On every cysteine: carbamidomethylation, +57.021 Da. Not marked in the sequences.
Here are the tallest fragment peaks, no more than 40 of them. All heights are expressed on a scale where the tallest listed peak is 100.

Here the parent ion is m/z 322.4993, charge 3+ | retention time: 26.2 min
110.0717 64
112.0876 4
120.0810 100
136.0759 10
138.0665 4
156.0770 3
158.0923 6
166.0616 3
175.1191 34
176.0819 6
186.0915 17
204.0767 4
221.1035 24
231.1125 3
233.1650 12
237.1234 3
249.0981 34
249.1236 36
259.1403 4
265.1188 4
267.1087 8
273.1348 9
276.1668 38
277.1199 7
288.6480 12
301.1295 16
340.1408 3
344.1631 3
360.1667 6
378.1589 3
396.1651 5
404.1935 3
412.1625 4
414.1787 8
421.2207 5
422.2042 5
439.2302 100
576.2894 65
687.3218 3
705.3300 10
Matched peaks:
mz,ion
175.12,y1
276.17,y2
439.23,y3
576.29,y4
288.65,y4^2+
705.33,y5
158.09,y1-NH3
259.14,y2-NH3
421.22,y3-H2O
422.20,y3-NH3
687.32,y5-H2O
344.16,y5-H2O^2+
233.17,a2
237.12,int. YT-CO
249.10,int. EH-H2O
249.12,int. FE-CO
265.12,int. YT
267.11,int. EH
273.13,int. HY-CO
277.12,int. FE
301.13,int. HY
396.17,int. FEH-H2O
414.18,int. FEH
110.07,H immonium
112.09,R-NH3 immonium
120.08,F immonium
136.08,Y immonium
Candidate sequences: {"LFEHYTR": "99%"}
PTMs: none
Molecular formula: C45H64N12O12
Mass error: -0.6 ppm
Intensity explained: 88%
Source protein: Cytosol aminopeptidase (LAP3, P28838)
Protein positions: 434-440
Protein's organism: Homo sapiens
Observed mass: 964.476 Da

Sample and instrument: Taxon: Homo sapiens. Acquired with HCD fragmentation.